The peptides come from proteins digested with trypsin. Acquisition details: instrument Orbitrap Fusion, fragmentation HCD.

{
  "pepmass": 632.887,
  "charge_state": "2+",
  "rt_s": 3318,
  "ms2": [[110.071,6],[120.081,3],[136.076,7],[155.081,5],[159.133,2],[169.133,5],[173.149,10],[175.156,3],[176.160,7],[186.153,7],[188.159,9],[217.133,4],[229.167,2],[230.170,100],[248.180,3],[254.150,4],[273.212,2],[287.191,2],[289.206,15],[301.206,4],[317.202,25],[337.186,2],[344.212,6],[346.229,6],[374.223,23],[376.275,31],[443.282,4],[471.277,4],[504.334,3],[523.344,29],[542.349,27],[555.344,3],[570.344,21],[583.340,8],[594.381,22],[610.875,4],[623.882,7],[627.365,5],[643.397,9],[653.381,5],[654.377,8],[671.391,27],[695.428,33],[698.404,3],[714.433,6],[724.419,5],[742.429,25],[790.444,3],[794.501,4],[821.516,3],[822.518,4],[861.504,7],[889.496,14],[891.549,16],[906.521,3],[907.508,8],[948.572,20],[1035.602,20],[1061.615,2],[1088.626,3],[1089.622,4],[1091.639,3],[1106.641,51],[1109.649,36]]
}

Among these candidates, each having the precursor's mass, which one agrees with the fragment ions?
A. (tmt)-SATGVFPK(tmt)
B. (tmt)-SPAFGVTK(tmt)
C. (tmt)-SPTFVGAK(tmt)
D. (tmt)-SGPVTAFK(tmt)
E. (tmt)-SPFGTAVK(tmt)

Option: D; peptide: (tmt)-SGPVTAFK(tmt). Count of matched b and y ions: 4 for A, 4 for B, 5 for C, 14 for D and 5 for E.

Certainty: near certain, 99%
Assigned peaks:
ion	m/z
intact tag	230.170
y4	695.428
y1	376.275
y2	523.344
b5	671.391
a4	542.349
b6	742.429
b1	317.202
b2	374.223
y3	594.381
b4	570.344
y7	948.572
y6	891.549
a1	289.206
b7	889.496
a5	643.397
p-H2O^2+	623.882
a7	861.504
a2	346.229
a6	714.433
int(GP)	155.081
b5-H2O	653.381
b6-H2O	724.419
b3	471.277
y5	794.501
int(GPV)	254.150
a3	443.282
imm. F	120.081